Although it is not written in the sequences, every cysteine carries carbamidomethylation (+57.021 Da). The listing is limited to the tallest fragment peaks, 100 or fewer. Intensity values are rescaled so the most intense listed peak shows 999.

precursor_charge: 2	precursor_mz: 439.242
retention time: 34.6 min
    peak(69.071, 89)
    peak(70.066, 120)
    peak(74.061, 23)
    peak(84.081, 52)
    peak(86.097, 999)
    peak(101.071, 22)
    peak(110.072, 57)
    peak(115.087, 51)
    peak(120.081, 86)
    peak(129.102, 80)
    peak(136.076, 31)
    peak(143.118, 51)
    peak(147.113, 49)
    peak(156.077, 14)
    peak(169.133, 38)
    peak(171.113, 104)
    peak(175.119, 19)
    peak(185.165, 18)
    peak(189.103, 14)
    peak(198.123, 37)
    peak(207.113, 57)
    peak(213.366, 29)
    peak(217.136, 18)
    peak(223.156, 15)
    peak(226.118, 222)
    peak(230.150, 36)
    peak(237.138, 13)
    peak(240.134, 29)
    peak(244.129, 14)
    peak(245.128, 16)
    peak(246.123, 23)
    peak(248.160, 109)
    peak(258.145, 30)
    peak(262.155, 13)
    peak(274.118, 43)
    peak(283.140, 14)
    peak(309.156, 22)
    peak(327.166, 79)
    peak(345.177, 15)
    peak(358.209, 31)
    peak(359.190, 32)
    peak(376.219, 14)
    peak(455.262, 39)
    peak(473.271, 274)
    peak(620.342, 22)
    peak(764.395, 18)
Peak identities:
70.066: immonium P
74.061: immonium T
84.081: immonium K-NH3
86.097: immonium L/I
101.071: immonium Q
120.081: immonium F
129.102: y1-H2O
143.118: a2
147.113: y1
171.113: b2
198.123: internal PQ-CO
217.136: internal FP-CO
226.118: internal PQ
230.150: a3
237.138: y4++
240.134: b3-H2O
245.128: internal FP
248.160: y2
258.145: b3
309.156: internal PQT-H2O
327.166: internal PQT
358.209: y3-H2O
359.190: y3-NH3
376.219: y3
455.262: y4-H2O
473.271: y4
620.342: y5
764.395: y7
Match: IGSFPQTK (confidence 0.99)
Modifications: none | Explained intensity: 83% | Cleavages seen: 7 of 7 | From protein: 5-methyltetrahydropteroyltriglutamate--homocysteine methyltransferase (MET6, P05694) | Location: 444-451 | Neutral mass: 876.469 Da | Order not fixed by the main ion series: none

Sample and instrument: Biological source: Saccharomyces cerevisiae. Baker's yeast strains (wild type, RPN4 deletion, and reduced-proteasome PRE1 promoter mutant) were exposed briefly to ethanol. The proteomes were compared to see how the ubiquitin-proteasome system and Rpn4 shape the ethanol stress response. Sample details: medium: YPD. The digestion used trypsin. For these measurements the instrument was Q Exactive HF.